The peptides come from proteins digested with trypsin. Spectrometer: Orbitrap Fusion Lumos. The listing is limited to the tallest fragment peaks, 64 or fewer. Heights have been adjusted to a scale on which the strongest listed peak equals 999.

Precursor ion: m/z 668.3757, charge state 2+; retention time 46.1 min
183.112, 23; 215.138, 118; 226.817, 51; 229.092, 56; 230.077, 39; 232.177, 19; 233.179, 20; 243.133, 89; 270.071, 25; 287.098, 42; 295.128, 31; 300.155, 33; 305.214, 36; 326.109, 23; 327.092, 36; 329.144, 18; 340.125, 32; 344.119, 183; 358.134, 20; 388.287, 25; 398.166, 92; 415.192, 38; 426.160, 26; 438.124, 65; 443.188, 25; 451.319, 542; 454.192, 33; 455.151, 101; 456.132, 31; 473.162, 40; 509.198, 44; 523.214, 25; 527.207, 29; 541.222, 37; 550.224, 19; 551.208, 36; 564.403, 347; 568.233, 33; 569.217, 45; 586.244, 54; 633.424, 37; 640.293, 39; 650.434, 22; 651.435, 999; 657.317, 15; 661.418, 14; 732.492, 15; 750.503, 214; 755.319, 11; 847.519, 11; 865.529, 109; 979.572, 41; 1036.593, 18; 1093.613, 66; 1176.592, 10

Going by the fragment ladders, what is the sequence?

At charge 2+, a precursor m/z of 668.3757 gives a neutral mass of 1334.737 Da.

y series (read from the C-terminus; start 19.018, water plus a proton):
y1 451.319: +432.301 = K(+304.21)
y2 564.403: +113.084 = L/I
y3 651.435: +87.032 = S
y4 750.503: +99.068 = V
y5 865.529: +115.026 = D
y6 979.572: +114.043 = N
y7 1036.593: +57.021 = G
y8 1093.613: +57.020 = G
From the last y ion to the intact peptide (MH+): 242.13 = a gap, perhaps E + L/I

b fragments, read from the N-terminus, starting with one proton (1.007):
b2 243.133: +242.126 = a gap, perhaps E + L/I
b3 300.155: +57.022 = G
b ion 586.244: +286.089 = a gap of unknown composition

Reading, N- to C-terminus: [242.126 Da]GGNDVSLK(+304.21) (unresolved stretches are given as masses). L stands for leucine or isoleucine, which have the same mass.

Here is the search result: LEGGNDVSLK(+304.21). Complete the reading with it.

242.126 = LE (calculated 242.127)
Its calculated mass is 1334.737 Da, and the precursor gives 1334.737.

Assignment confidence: very high, 99%
Labelled peaks:
m/z 651.435: y3
m/z 451.319: y1
m/z 564.403: y2
m/z 750.503: y4
m/z 344.119: internal GGND
m/z 215.138: a2
m/z 865.529: y5
m/z 243.133: b2
m/z 1093.613: y8
m/z 229.092: internal GGN
m/z 586.244: b6
m/z 569.217: b6-NH3
m/z 287.098: internal GND
m/z 979.572: y6
m/z 230.077: internal ND
m/z 633.424: y3-H2O
m/z 305.214: intact tag
m/z 568.233: b6-H2O
m/z 300.155: b3
m/z 454.192: b5-NH3
m/z 358.134: internal EGGN
m/z 1036.593: y7
m/z 329.144: internal NDV
m/z 732.492: y4-H2O
m/z 755.319: b8-NH3
m/z 847.519: y5-H2O